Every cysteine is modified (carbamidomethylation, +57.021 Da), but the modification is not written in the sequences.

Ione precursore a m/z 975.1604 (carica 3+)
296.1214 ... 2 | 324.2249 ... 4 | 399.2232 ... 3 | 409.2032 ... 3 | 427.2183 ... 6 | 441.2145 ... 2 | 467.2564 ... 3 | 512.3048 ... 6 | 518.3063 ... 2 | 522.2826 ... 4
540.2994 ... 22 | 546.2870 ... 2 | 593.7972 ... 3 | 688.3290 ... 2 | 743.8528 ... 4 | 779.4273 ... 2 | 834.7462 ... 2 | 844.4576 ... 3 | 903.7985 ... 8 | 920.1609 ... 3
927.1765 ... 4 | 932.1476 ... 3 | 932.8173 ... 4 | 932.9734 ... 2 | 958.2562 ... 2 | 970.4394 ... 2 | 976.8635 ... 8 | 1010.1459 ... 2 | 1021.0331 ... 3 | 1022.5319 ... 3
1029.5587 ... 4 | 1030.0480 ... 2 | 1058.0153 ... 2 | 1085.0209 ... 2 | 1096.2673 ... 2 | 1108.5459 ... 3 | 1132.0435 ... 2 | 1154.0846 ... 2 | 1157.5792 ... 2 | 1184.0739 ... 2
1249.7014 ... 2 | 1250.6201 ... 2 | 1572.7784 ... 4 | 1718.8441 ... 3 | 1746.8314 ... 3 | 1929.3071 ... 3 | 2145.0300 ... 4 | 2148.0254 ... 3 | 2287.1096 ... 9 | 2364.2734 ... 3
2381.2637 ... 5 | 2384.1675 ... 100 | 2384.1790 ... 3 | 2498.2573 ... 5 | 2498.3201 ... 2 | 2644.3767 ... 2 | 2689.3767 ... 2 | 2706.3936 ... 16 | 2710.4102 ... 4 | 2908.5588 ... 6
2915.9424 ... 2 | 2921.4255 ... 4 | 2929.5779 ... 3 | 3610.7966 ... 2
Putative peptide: ESPLLPAAAELAFHTVNCSALNAEELR
Probability correct: 90%
Modified residues: only the fixed ones | Molecular formula: C127H203N35O42S | Mass error: +1.6 ppm | Explained intensity: 55% | Cleavages seen: 10 of 26 | Protein match: DnaJ heat shock protein family (Hsp40) member C13 (Dnajc13, D4AFX7) | Species: Mus musculus | Measured neutral mass: 2922.459 Da
Fragment matches: y22 2384.1675 | b5 540.2994 | y21 2287.1096 | a5 512.3048 | b4 427.2183 | b5-H2O 522.2826 | int PLL 324.2249 | y19 2145.0300 | y26 3+ 932.1476 | a4 399.2232 | y7 844.4576 | y20 2+ 1108.5459 | b4-H2O 409.2032 | b3-H2O 296.1214 | y25-H2O 2689.3767 | y12 2+ 688.3290 | b8 779.4273 | y4 546.2870 | y22-NH3 2+ 1184.0739 | b22 2+ 1154.0846

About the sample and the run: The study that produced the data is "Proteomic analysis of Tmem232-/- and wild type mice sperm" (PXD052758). Taxonomy: Mus musculus. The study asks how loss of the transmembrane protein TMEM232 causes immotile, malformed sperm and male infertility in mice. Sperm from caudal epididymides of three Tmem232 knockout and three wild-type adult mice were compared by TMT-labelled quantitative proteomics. Recorded for this sample: material: sperm from caudal epididymis; time: 8 weeks old; multiplexed genotypes: Tmem232 knockout and wild type. For digestion, trypsin was used. Instrument of acquisition: timsTOF Pro. Processing: isotope clusters collapsed and converted to charge 1; other peaks left as measured.